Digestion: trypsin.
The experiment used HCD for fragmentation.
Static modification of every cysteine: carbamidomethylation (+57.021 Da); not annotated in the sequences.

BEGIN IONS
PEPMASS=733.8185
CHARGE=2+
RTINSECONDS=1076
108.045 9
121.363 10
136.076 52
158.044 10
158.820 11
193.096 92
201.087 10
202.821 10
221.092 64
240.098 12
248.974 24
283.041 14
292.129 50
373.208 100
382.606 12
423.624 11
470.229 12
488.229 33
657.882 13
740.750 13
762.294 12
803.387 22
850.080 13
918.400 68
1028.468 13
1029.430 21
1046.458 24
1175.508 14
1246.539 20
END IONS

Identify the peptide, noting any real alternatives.
GYAEQDSEVDPEK, very high

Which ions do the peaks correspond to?
373.208 y3, 488.229 y4, 803.387 y7, 918.400 y8, 1046.458 y9, 1175.508 y10, 1246.539 y11, 221.092 b2, 292.129 b3, 470.229 y4-H2O, 1028.468 y9-H2O, 1029.430 y9-NH3, 193.096 a2, 201.087 int AE, 136.076 imm Y

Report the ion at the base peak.
m/z 373.208 corresponds to y3, i.e. the last 3 residues (PEK), charge 1+.

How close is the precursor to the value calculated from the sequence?
Using the theoretical m/z of 733.8177, one obtains an error of +1.1 ppm.

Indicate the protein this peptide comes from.
Phospholipid-transporting ATPase VD (ATP10D, Q9P241), residues 226 to 238.